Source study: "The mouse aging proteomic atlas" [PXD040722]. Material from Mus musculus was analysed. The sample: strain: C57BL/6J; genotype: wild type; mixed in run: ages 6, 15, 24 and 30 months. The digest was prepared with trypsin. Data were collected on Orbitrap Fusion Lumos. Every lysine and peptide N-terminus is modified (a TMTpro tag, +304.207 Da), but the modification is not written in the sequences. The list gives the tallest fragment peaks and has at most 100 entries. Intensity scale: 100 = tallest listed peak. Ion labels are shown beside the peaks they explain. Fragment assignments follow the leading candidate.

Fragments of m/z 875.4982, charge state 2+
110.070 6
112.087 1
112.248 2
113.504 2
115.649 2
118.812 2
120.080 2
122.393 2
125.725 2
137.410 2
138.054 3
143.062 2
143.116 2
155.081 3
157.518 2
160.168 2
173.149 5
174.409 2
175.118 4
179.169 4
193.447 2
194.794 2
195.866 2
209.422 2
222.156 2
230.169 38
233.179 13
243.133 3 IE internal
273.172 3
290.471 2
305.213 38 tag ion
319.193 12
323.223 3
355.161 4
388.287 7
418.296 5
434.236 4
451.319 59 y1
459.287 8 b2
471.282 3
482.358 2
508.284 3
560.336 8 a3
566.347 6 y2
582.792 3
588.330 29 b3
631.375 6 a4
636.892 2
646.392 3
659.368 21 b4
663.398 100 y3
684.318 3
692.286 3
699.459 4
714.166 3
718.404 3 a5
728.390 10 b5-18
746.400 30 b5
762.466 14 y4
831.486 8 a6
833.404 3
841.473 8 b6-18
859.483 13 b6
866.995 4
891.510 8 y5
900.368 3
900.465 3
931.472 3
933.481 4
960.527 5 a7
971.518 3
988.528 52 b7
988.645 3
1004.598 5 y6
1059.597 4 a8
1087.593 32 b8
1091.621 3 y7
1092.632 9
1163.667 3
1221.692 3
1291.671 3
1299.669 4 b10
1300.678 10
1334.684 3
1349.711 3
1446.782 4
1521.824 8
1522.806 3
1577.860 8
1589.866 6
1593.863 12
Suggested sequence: PGEASIEVPDK
Probability correct: 99%
Precursor error: +0.7 ppm
Matched intensity: 63%
Bonds covered: 9 of 10
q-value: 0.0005
Protein's organism: Mus musculus
Residues whose order the peaks leave open: P1-G2